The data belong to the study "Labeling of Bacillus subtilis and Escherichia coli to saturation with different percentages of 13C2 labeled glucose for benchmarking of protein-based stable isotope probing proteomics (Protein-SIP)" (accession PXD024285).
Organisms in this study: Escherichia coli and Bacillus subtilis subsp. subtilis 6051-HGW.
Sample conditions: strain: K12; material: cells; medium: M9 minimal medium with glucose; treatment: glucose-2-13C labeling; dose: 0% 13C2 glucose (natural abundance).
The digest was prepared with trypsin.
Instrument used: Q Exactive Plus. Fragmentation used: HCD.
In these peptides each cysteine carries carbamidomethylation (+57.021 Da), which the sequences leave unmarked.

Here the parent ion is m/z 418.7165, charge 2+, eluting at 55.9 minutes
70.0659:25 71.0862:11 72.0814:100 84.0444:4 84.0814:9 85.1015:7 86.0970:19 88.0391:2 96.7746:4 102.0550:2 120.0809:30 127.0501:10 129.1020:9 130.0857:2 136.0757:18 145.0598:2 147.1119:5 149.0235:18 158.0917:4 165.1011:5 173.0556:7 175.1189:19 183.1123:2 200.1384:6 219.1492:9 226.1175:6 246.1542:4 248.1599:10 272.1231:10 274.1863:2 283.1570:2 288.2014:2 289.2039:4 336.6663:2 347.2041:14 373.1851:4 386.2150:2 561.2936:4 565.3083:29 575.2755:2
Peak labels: 175.1189 [y1 +R], 246.1542 [y2 +A], 347.2041 [y3 +T], 565.3083 [y5 +FA], 283.1570 [y5^2], 173.0556 [b2 +GD], 272.1231 [b3 +V], 158.0917 [y1-NH3], 145.0598 [a2], 72.0814 [Imm-V], 88.0391 [Imm-D], 120.0809 [Imm-F]
Shortlist:
#1 GDVFATAR, probability 95%
Formula: C36H57N11O12; Monoisotopic mass: 835.4188 Da; Share of listed intensity explained: 52%; Bond coverage: 5 of 7; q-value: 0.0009; Taxon: Escherichia coli; Precursor neutral mass: 835.418 Da; Order taken from the database: G1-D2, F4-A5